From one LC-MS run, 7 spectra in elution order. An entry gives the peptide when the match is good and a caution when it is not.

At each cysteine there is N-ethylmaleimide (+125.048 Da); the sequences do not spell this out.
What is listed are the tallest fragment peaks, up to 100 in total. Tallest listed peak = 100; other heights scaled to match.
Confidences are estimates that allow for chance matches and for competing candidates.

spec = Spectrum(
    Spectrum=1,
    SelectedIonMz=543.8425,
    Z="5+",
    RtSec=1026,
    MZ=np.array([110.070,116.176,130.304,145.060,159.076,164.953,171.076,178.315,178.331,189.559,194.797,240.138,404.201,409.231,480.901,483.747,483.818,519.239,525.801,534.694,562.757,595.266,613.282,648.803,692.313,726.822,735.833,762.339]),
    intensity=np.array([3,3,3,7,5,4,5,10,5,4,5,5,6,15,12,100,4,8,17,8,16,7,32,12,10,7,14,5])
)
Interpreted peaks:
m/z 613.282: y(11)++
m/z 562.757: y(10)++
m/z 409.231: y(3)+
m/z 735.833: y(14)++
m/z 648.803: y(12)++
m/z 692.313: y(13)++
m/z 519.239: y(9)++
m/z 726.822: y(14)-H2O++
m/z 145.060: b(2)+
m/z 404.201: y(7)++
m/z 762.339: y(15)-H2O++
m/z 159.076: int. SA
m/z 110.070: imm. H
Top candidate: GSDSSAHSIGTSSASSATSTESSSHPHR
Match probability: 90%
Alternative assignments: -
Monoisotopic mass: 2714.1764 Da | Bonds covered: 9 of 27 | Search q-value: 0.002 | Protein's organism: Rhodotorula toruloides | Stretches of unproven order: G1-S2, D3-A14, T20-E21, S22-H25, P26-R28

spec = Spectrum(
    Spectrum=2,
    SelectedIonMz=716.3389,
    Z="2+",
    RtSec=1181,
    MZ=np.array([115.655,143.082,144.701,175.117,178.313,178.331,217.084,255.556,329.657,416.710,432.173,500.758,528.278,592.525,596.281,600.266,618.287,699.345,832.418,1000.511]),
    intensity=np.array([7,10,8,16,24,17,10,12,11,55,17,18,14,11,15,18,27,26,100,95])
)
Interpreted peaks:
m/z 832.418: y(8)+
m/z 1000.511: y(10)+
m/z 416.710: y(8)++
m/z 500.758: y(10)++
m/z 600.266: b(7)+
m/z 432.173: b(5)+
m/z 175.117: y(1)+
m/z 143.082: b(2)+
Top candidate: AASDSPAPPTTSSSR
Match probability: 90%
Alternative assignments: -
Monoisotopic mass: 1430.6638 Da | Bonds covered: 4 of 14 | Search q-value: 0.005 | Stretches of unproven order: S3-S5, P6-A7, P8-S14

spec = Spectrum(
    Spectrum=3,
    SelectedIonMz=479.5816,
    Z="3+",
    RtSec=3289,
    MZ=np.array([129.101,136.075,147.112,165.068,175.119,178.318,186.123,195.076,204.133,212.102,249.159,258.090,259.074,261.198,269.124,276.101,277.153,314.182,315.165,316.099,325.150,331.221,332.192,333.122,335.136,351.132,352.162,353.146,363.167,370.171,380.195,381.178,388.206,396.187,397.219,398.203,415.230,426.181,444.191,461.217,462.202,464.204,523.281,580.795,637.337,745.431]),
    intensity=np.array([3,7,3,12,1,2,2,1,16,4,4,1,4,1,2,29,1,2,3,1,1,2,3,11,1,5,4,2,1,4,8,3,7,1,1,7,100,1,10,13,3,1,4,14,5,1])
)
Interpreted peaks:
m/z 580.795: y(9)++
m/z 136.075: imm. Y
m/z 637.337: y(10)++
m/z 249.159: a(2)+
m/z 523.281: y(8)++
m/z 331.221: y(2)+
m/z 175.119: y(1)+
m/z 277.153: b(2)+
Top candidate: YLDLIMNQDRR
Match probability: 90%
Alternative assignments: -
Monoisotopic mass: 1435.7242 Da | Bonds covered: 5 of 10 | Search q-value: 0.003 | Stretches of unproven order: L4-D9

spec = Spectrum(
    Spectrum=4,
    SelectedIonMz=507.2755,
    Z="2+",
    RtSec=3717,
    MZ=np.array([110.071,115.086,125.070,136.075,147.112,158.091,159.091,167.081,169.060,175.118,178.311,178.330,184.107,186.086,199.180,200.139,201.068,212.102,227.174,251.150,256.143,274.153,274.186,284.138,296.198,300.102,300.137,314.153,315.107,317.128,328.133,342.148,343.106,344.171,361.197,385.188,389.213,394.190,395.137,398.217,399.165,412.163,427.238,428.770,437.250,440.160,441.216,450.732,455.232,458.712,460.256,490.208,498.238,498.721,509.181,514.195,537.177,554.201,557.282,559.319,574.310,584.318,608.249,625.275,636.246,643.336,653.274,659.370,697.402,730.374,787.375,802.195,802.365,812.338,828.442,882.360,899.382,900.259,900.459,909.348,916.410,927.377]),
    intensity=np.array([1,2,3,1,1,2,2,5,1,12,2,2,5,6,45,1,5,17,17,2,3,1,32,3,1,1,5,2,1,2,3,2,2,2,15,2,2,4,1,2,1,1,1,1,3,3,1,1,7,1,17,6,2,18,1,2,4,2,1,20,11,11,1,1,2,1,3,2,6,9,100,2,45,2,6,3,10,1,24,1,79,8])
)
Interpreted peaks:
m/z 787.375: y(6)+
m/z 199.180: a(2)+
m/z 274.186: y(2)+
m/z 900.459: y(7)+
m/z 559.319: y(5)+
m/z 227.174: b(2)+
m/z 460.256: y(4)+
m/z 175.118: y(1)+
m/z 455.232: b(3)+
m/z 300.137: int. CV-CO
m/z 394.190: y(6)++
m/z 328.133: int. CV
m/z 385.188: y(6)-H2O++
m/z 342.148: int. LC
m/z 314.153: int. LC-CO
m/z 389.213: y(3)+
m/z 514.195: int. CVAD
m/z 158.091: y(1)-NH3+
m/z 441.216: int. LCV
m/z 450.732: y(7)++
m/z 427.238: a(3)+
m/z 399.165: int. CVA
Top candidate: ILCVADVR
Match probability: 99%
Alternative assignments: -
Monoisotopic mass: 1012.5376 Da | Bonds covered: 7 of 7 | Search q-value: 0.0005 | Stretches of unproven order: none

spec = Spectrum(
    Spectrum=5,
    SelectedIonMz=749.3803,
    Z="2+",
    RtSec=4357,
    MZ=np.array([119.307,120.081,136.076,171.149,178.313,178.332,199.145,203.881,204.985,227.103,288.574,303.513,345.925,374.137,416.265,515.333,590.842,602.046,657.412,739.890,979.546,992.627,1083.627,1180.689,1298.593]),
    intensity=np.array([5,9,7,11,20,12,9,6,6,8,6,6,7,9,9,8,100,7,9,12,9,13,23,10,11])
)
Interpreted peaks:
m/z 590.842: y(11)++
m/z 1083.627: y(10)+
m/z 1180.689: y(11)+
m/z 657.412: y(6)+
m/z 416.265: y(3)+
m/z 515.333: y(4)+
m/z 227.103: int. PE
Top candidate: DDSPPESLAAVLQR
Match probability: 90%
Alternative assignments: -
Monoisotopic mass: 1496.7471 Da | Bonds covered: 5 of 13 | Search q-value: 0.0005 | Stretches of unproven order: D1-S3, P5-L8, L12-R14

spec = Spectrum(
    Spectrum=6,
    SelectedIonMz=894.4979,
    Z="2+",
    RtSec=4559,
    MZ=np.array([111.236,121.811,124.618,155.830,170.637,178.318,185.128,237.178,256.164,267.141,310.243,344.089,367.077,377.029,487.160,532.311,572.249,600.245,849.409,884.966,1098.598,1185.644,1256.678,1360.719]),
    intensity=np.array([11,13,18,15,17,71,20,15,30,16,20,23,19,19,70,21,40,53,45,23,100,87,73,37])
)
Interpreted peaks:
m/z 1098.598: y(12)+
m/z 1185.644: b(12)+
m/z 1256.678: b(13)+
m/z 256.164: b(3)+
m/z 532.311: b(5)+
m/z 185.128: b(2)+
Top candidate: ALAYLASPEVVAASAVAGK
Match probability: 90%
Alternative assignments: -
Monoisotopic mass: 1786.9829 Da | Bonds covered: 6 of 18 | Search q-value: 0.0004 | Stretches of unproven order: A1-L2, Y4-L5, A6-S7, P8-A12, S14-K19

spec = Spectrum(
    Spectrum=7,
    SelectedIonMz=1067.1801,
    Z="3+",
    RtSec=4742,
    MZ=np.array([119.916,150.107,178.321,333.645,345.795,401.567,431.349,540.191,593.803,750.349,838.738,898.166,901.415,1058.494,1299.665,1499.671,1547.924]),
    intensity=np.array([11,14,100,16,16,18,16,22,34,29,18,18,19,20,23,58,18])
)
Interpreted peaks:
m/z 1499.671: y(14)+
m/z 593.803: b(11)++
m/z 750.349: y(14)++
m/z 1299.665: b(12)+
m/z 901.415: b(8)+
Top candidate: TLYGHQNSITALSVSQPNFDTFISGDSSGR
Match probability: 60%
Alternative assignments: -

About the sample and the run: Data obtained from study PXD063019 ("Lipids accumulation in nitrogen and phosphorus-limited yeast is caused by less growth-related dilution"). Species in the dataset: Yarrowia lipolytica and Rhodotorula toruloides. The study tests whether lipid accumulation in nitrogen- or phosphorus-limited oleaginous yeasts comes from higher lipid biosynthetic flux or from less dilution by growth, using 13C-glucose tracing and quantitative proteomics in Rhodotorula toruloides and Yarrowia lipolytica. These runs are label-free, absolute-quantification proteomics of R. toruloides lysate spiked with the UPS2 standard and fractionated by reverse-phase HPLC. Recorded for this sample: strain: IFO0880; material: cells; method: label-free data-dependent acquisition, Orbitrap Fusion Lumos. The peptides come from proteins digested with trypsin. Fragmentation was done with HCD.